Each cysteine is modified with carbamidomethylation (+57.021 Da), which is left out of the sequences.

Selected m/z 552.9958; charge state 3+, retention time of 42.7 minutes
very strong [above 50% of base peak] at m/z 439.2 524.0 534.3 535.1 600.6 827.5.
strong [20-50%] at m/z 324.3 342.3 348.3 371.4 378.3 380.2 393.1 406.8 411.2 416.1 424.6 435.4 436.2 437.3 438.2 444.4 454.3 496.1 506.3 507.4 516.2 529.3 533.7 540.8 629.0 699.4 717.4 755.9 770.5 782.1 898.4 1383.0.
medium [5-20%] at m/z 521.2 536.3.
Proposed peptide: QKEM[Oxidation]LLAGGLINLIK (confidence 0.99)
PTMs: oxidation on M4 | Precursor mass error: +0.7 ppm | Intensity explained: 39% | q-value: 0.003
Explained peaks: 600.6 = y5 | 827.5 = y8 | 506.3 = y10^2+ | 699.4 = b13^2+ | 898.4 = y9 | 755.9 = b14^2+ | 380.2 = b6^2+ | 435.4 = b8-H2O^2+ | 770.5 = y7 | 406.8 = b7-H2O^2+ | 529.3 = b10^2+ | 444.4 = b8^2+ | 416.1 = b7^2+ | 516.2 = b4-NH3

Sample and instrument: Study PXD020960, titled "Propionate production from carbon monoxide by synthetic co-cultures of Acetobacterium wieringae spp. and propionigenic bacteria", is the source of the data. The study's record names Acetobacterium wieringae and Anaerotignum neopropionicum DSM 3847. Recorded for this sample: strain: Acetobacterium wieringae strain JM + Anaerotignum neopropionicum DSM 3847; material: cell pellet; treatment: carbon monoxide with 20 mM acetate; medium: basal medium with 1 mM formate, 0.1 g/L yeast extract, 20 mM acetate, CO/N2/CO2 (50:30:20) headspace; time: day 4; extract: SDS lysate, in-gel trypsin digest; fraction: gel slice 1. Digestion protease: trypsin. MS instrument: LTQ Orbitrap | fragmentation: CID. Fragments were measured at unit resolution, so match them within 0.5 m/z.